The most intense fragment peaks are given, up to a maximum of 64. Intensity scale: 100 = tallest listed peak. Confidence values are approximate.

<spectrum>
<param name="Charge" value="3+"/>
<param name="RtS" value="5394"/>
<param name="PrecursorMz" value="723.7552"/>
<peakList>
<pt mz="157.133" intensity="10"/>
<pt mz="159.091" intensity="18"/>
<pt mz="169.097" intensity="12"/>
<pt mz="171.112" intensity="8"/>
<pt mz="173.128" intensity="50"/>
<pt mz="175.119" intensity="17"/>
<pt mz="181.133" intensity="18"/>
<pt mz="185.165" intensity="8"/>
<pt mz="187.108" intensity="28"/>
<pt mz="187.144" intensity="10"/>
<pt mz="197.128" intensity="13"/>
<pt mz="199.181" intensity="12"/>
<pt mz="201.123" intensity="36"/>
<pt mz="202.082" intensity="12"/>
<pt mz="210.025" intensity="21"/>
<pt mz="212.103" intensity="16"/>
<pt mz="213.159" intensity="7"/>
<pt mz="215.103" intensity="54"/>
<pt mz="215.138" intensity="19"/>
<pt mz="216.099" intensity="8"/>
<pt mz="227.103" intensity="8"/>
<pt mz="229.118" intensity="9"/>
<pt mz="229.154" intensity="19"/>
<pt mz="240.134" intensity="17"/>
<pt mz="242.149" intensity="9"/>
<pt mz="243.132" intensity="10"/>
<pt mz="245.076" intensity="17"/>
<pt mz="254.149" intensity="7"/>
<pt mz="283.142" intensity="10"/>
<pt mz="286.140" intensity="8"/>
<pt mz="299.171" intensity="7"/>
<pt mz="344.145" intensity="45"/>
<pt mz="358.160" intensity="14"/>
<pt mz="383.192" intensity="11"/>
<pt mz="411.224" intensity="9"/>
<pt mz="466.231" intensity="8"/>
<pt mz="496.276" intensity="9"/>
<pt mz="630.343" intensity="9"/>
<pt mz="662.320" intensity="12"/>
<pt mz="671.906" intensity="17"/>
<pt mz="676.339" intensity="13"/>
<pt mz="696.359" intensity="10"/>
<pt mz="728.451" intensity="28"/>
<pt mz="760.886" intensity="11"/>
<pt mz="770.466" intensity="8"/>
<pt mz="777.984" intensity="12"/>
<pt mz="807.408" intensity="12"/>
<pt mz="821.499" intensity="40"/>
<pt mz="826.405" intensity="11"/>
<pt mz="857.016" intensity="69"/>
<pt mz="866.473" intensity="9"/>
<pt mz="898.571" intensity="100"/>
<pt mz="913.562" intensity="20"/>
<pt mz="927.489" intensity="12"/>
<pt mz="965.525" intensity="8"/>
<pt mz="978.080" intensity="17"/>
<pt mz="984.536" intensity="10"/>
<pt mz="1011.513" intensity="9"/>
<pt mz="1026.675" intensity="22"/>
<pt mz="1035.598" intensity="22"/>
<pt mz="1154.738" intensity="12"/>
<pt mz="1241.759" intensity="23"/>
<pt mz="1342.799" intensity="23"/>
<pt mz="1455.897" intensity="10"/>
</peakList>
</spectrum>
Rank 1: VDEIASVLTSQKPSVLLTLR [99%]
Calculated mass: 2168.2416 Da | Mass error: +1.0 ppm | Protein match: Xaa-Pro dipeptidase (PEPD, P12955) | Species: Homo sapiens | Precursor neutral mass: 2168.244 Da
Peaks accounted for: 175.12 -> y1+; 185.17 -> internal VL-CO; 187.11 -> a2+; 187.14 -> internal LT-CO; 197.13 -> internal LT-H2O; 213.16 -> internal VL; 215.10 -> b2+; 215.14 -> internal LT; 216.10 -> internal SQ; 243.13 -> internal EI; 245.08 -> internal DE; 344.15 -> b3+; 358.16 -> internal DEI; 671.91 -> y12++; 696.36 -> b7-H2O+; 728.45 -> y13++; 777.98 -> y14++; 821.50 -> y15++; 857.02 -> y16++; 898.57 -> y8+; 913.56 -> y17++; 978.08 -> y18++; 1026.68 -> y9+; 1035.60 -> y19++; 1154.74 -> y10+; 1241.76 -> y11+; 1342.80 -> y12+; 1455.90 -> y13+

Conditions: This sample is of Homo sapiens origin. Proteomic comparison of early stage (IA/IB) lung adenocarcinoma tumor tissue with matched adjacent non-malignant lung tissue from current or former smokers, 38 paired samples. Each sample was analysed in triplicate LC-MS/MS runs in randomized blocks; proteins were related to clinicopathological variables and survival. The sample: material: lung tissue; clinical group: adjacent non-malignant lung tissue; method: nanoLC-MS/MS, Q Exactive Plus, data-dependent, label-free. Acquired with HCD fragmentation.